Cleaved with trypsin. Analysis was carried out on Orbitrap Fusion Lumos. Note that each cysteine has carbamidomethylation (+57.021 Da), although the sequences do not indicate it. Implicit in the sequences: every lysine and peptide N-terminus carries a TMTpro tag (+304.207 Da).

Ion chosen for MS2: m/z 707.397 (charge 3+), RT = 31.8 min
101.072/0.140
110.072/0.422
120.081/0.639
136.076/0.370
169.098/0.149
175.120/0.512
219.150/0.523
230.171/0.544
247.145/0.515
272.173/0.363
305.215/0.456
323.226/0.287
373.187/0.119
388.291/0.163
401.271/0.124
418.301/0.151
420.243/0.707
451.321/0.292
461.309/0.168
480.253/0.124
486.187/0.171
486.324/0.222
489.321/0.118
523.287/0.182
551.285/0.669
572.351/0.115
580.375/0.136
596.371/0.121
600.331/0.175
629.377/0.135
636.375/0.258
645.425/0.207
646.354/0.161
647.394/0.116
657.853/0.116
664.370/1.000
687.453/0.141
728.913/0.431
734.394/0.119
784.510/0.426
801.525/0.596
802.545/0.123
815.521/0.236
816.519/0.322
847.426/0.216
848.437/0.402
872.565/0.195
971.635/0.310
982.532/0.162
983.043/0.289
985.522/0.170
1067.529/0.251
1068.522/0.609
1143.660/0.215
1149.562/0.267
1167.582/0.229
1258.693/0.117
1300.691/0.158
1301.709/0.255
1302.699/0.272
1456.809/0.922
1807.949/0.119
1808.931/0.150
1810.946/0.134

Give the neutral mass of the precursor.
2119.169 Da, the result of (m/z minus 1.00728) times 3.

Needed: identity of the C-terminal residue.
Arginine, R.

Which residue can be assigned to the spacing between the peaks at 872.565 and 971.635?
A gap of 99.070 fits valine (V), residue mass 99.068.

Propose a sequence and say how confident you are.
DMLPSEGDVAPPKR (99%)

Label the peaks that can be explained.
175.120 y1
801.525 y4
401.271 y4(2+)
872.565 y5
971.635 y6
486.324 y6(2+)
1143.660 y8
572.351 y8(2+)
1456.809 y11
728.913 y11(2+)
420.243 b1
551.285 b2
664.370 b3
848.437 b5
1149.562 b8
687.453 y3-17
784.510 y4-17
646.354 b3-18
523.287 a2
636.375 a3
169.098 int. AP
486.187 int. PSEGD
305.215 intact tag

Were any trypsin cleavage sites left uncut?
1: after K13.

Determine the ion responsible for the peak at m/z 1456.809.
The peak at m/z 1456.809 belongs to y11, i.e. the last 11 residues (PSEGDVAPPKR), charge 1+.